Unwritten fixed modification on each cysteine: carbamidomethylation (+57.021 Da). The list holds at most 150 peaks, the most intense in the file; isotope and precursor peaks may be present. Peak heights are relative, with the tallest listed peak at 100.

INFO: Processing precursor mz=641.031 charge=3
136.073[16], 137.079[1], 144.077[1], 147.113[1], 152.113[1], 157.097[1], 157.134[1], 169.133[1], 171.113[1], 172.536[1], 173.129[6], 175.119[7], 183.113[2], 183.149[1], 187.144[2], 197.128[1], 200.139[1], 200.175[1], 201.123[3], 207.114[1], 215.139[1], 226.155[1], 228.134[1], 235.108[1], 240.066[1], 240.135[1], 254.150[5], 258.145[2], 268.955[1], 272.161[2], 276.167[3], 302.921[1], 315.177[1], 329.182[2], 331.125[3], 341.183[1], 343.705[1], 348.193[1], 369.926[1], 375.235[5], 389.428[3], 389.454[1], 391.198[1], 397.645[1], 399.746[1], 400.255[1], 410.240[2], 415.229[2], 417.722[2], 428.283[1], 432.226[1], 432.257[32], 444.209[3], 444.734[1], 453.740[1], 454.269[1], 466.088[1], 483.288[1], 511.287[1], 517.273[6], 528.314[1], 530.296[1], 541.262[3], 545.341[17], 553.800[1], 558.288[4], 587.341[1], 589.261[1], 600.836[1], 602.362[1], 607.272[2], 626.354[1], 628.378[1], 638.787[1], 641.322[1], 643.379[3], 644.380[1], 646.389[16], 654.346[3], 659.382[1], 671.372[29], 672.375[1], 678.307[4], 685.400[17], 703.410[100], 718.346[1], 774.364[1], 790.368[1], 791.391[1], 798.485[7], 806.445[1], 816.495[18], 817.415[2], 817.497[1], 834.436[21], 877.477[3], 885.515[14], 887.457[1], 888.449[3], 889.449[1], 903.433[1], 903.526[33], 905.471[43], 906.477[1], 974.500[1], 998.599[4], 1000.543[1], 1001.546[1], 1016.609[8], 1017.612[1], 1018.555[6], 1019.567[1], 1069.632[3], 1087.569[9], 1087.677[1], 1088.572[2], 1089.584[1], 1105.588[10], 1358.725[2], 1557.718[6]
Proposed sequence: KVSENLYALSLGTIGVTR (99%)
PTMs: none
Elemental formula: C85H145N23O27
Theoretical neutral mass: 1920.0680 Da
Intensity explained: 88%
Bonds covered: 13 of 17
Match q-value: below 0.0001
Protein match: META domain-containing protein (FUT82_14240, A0A0B7GWS9)
Residues: 97-114
Observed mass: 1920.071 Da
Order not fixed by the main ion series: K1-N5
Fragment ions:
157.097,internal-GV
171.113,internal-LG
173.129,internal-LS-CO
175.119,y1
183.113,internal-LS-H2O
187.144,internal-TI-CO
197.128,internal-TI-H2O
200.139,internal-NL-CO
200.175,a2
201.123,internal-LS
207.114,internal-YA-CO
215.139,internal-TI
228.134,internal-NL
235.108,internal-YA
240.135,internal-SLG-H2O
254.150,internal-ALS-H2O
258.145,internal-SLG
272.161,internal-ALS
276.167,y2
329.182,internal-GTIG
331.125,internal-SEN
348.193,internal-LYA
375.235,y3
391.198,internal-NLY
399.746,y8-H2O++
415.229,y4-NH3
417.722,b7++
432.257,y4
444.209,internal-SENL
528.314,y5-NH3
530.296,a5
541.262,b5-NH3
545.341,y5
558.288,b5
600.836,b11-H2O++
628.378,y6-H2O
643.379,a6
644.380,a6 iso1
646.389,y6
654.346,b6-NH3
671.372,b6
672.375,b6 iso1
685.400,y7-H2O
703.410,y7
798.485,y8-H2O
806.445,a7
816.495,y8
817.415,b7-NH3
817.497,y8 iso1
834.436,b7
877.477,a8
885.515,y9-H2O
887.457,b8-H2O
888.449,b8-NH3
889.449,b8-NH3 iso1
903.526,y9
905.471,b8
906.477,b8 iso1
998.599,y10-H2O
1000.543,b9-H2O
1001.546,b9-H2O iso1
1016.609,y10
1017.612,y10 iso1
1018.555,b9
1019.567,b9 iso1
1069.632,y11-H2O
1087.569,b10-H2O
1088.572,b10-H2O iso1
1089.584,b10-H2O iso2
1105.588,b10
1358.725,b13-H2O

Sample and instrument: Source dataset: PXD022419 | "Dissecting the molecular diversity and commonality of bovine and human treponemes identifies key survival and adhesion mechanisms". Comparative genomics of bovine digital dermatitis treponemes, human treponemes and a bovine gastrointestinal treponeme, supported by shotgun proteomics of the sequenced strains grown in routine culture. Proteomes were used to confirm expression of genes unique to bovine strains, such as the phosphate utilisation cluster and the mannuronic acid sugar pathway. Conditions of this sample: organism: Treponema phagedenis; material: cell pellet. The sample was digested using trypsin. Instrument: Q Exactive.